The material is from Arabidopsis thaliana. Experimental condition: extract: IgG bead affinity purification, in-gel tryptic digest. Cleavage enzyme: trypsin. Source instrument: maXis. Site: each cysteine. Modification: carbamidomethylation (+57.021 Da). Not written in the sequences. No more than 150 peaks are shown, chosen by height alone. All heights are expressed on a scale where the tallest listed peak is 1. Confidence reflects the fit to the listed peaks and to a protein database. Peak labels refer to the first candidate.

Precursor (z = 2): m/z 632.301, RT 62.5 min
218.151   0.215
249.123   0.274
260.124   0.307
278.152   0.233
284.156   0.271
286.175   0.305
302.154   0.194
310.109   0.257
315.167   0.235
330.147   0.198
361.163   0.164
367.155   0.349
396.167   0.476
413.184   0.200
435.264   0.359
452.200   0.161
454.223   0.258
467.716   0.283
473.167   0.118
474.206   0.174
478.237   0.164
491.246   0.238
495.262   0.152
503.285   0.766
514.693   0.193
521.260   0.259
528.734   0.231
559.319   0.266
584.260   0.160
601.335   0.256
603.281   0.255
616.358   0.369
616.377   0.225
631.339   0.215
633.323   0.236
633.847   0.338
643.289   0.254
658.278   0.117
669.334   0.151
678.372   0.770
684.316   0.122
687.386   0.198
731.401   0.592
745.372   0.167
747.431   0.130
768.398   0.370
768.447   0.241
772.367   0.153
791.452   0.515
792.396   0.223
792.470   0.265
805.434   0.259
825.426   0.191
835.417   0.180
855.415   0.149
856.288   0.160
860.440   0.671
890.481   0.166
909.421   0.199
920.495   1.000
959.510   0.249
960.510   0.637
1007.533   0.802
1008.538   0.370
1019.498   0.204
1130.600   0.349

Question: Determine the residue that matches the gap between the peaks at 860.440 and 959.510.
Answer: Subtraction gives 99.070, which matches the residue mass of valine (V) (99.068).

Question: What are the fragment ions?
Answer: 218.151 -> y2 +AK, 503.285 -> y5 +GVE, 731.401 -> y7 +DL, 860.440 -> y8 +E, 959.510 -> y9 +V

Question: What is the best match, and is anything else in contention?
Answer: [+42.0106]-MMVEDLGVEAK [secure, 99%]

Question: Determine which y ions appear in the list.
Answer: y2, y5, y7, y8 and y9.

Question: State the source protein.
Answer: Exocyst complex component SEC6 (SEC6, Q94AI6), residues 1 to 11 (other genes whose proteins hold it: 1).

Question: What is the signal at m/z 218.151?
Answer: The peak at m/z 218.151 belongs to y2, i.e. the last 2 residues (AK), charge 1+.